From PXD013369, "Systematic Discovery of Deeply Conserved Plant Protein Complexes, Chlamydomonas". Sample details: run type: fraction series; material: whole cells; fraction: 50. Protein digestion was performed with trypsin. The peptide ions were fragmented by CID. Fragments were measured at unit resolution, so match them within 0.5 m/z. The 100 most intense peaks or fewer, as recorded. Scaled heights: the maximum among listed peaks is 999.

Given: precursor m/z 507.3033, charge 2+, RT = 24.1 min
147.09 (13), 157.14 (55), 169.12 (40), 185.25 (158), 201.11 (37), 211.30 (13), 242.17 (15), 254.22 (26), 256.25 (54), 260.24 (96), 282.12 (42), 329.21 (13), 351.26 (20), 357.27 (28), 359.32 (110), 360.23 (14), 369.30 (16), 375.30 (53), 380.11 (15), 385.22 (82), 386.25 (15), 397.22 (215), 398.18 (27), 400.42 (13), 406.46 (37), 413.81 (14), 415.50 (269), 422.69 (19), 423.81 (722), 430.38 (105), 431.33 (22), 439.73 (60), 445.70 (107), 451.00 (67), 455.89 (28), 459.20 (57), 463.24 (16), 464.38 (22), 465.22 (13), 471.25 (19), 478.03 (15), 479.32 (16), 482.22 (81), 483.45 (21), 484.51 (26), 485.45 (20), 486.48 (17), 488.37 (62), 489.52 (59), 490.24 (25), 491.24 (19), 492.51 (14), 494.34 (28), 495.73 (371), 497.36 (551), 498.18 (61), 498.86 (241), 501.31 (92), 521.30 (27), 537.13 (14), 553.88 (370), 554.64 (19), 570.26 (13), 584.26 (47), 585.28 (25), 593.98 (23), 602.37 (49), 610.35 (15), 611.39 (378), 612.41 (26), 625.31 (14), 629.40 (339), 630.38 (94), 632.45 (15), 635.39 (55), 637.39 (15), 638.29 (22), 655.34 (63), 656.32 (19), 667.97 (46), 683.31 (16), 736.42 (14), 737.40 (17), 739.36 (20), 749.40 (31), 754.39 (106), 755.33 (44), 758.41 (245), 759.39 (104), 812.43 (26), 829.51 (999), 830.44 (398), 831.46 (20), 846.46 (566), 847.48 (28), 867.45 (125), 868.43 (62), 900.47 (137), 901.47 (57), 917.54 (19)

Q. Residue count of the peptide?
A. It contains 10 residues.

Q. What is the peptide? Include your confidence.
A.
1) LAAEQAAVIK (99%)

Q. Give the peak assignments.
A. 157.14 -> a2+ | 185.25 -> b2+ | 256.25 -> b3+ | 260.24 -> y2+ | 357.27 -> a4+ | 359.32 -> y3+ | 360.23 -> y3+ isotope | 385.22 -> b4+ | 386.25 -> b4+ isotope | 415.50 -> y8++ | 430.38 -> y4+ | 431.33 -> y4+ isotope | 501.31 -> y5+ | 584.26 -> b6+ | 629.40 -> y6+ | 630.38 -> y6+ isotope | 638.29 -> b7-NH3+ | 655.34 -> b7+ | 656.32 -> b7+ isotope | 754.39 -> b8+ | 755.33 -> b8+ isotope | 758.41 -> y7+ | 759.39 -> y7+ isotope | 812.43 -> y8-NH3+ | 829.51 -> y8+ | 830.44 -> y8+ isotope | 867.45 -> b9+ | 868.43 -> b9+ isotope | 900.47 -> y9+ | 901.47 -> y9+ isotope

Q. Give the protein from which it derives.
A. Uncharacterized protein (CHLRE_17g720450v5, A0A2K3CQA7), residues 574 to 583.